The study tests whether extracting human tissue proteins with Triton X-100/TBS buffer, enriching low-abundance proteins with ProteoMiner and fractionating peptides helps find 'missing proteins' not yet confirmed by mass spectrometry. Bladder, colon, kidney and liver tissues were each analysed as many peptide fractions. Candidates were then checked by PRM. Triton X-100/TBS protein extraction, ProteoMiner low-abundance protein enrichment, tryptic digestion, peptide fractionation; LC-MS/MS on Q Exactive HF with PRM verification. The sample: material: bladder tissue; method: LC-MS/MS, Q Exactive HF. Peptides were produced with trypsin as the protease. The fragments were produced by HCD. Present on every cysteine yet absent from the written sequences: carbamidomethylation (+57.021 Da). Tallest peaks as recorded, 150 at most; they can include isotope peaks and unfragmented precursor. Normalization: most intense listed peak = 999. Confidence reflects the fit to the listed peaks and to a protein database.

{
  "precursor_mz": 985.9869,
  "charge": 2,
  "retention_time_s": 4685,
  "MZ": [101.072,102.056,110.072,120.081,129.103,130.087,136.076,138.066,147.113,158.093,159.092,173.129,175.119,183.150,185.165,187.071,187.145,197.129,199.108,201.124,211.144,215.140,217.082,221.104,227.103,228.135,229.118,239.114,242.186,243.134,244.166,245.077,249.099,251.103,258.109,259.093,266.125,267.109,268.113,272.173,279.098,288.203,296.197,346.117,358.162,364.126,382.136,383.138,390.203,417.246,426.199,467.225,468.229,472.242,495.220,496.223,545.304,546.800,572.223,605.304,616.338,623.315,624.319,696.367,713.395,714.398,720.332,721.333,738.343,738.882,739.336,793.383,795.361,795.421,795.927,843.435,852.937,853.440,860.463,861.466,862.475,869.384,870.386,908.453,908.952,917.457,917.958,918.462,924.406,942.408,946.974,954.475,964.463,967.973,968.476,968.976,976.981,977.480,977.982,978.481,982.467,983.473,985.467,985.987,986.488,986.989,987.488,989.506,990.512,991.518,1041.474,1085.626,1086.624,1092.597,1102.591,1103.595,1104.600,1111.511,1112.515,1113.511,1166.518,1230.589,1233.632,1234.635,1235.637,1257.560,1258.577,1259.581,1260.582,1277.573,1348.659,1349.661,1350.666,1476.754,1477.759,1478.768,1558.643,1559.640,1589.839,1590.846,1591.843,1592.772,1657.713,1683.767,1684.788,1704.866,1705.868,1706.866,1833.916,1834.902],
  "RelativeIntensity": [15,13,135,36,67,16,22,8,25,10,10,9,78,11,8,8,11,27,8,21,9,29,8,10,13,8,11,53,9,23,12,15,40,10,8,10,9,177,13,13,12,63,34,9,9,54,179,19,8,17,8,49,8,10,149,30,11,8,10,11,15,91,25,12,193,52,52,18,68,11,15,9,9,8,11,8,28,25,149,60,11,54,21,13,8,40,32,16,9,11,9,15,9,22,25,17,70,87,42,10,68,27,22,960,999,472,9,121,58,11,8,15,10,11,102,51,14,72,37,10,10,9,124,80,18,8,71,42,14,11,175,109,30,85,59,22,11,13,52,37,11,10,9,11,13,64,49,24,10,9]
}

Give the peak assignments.
y(1)	175.119
y(2)	288.203
y(3)	417.246
y(4)	545.304
y(5)	616.338
y(6)	713.395
y(7)	860.463
y(8)	989.506
y(9)	1102.591
y(10)	1233.632
y(11)	1348.659
y(12)	1476.754
y(12)^2	738.882
y(13)	1589.839
y(13)^2	795.421
y(14)	1704.866
y(14)^2	852.937
y(15)	1833.916
y(15)^2	917.457
b(2)	267.109
b(3)	382.136
b(4)	495.220
b(5)	623.315
b(6)	738.343
b(7)	869.384
b(8)	982.467
b(9)	1111.511
b(10)	1258.577
b(14)	1683.767
y(1)-NH3	158.093
y(6)-NH3	696.367
y(7)-NH3	843.435
y(15)-H2O^2	908.453
b(2)-H2O	249.099
b(3)-H2O	364.126
b(5)-H2O	605.304
b(6)-H2O	720.332
b(8)-H2O	964.463
a(2)	239.114
a(4)	467.225
a(8)	954.475
a(10)	1230.589
precursor-H2O^2	976.981
precursor^2	985.987
internal DL-CO	201.124
internal LE-CO	215.140
internal ED-CO	217.082
internal DL	229.118
internal LK	242.186
internal LE	243.134
internal ED	245.077
internal QE	258.109
internal EDL	358.162
internal LEF	390.203
internal PAQE	426.199
internal DLKD	472.242
immonium Q	101.072
immonium E	102.056
immonium H	110.072
immonium F	120.081
b(2) 13C	268.113
b(3) 13C	383.138
a(4) 13C	468.229
b(4) 13C	496.223
b(5) 13C	624.319
y(6) 13C	714.398
b(6)-H2O 13C	721.333
y(13)^2 13C	795.927
y(14)^2 13C	853.440
y(7) 13C	861.466
y(7) 13C2	862.475
b(7) 13C	870.386
y(15)-H2O^2 13C	908.952
y(15)^2 13C	917.958
y(15)^2 13C2	918.462
precursor-H2O^2 13C	977.480
precursor-H2O^2 13C2	977.982
precursor-H2O^2 13C3	978.481
b(8) 13C	983.473
precursor^2 13C	986.488
precursor^2 13C2	986.989
precursor^2 13C3	987.488
y(8) 13C	990.512
y(8) 13C2	991.518
y(9) 13C	1103.595
y(9) 13C2	1104.600
b(9) 13C	1112.515
b(9) 13C2	1113.511
y(10) 13C	1234.635
y(10) 13C2	1235.637
b(10) 13C	1259.581
b(10) 13C2	1260.582
y(11) 13C	1349.661
y(11) 13C2	1350.666
y(12) 13C	1477.759
y(12) 13C2	1478.768
y(13) 13C	1590.846
y(13) 13C2	1591.843
y(14) 13C	1705.868
y(14) 13C2	1706.866

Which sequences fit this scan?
{"HEDLKDMLEFPAQELR": "confident, 99%"}

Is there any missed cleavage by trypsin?
Total missed: 1 (after K5).